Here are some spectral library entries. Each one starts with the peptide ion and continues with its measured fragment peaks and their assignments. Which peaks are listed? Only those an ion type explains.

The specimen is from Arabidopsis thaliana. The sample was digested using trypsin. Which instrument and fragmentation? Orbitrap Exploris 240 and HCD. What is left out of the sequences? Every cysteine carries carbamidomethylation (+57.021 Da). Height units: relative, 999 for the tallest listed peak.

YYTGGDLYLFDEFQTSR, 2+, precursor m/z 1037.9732
120.081 236 immonium F
136.076 999 immonium Y
175.121 227 y1+
261.163 124 internal-LF
299.140 753 a2+
327.138 252 b2+
331.129 209 internal-TGGD
428.188 98 b3+
638.335 199 y5+
767.376 265 y6+
882.395 321 y7+
1029.469 866 y8+
1142.556 909 y9+
1305.609 700 y10+
1418.678 374 y11+
1590.756 105 y13+
1647.793 271 y14+
1748.846 200 y15+
Chance of being right: 0.99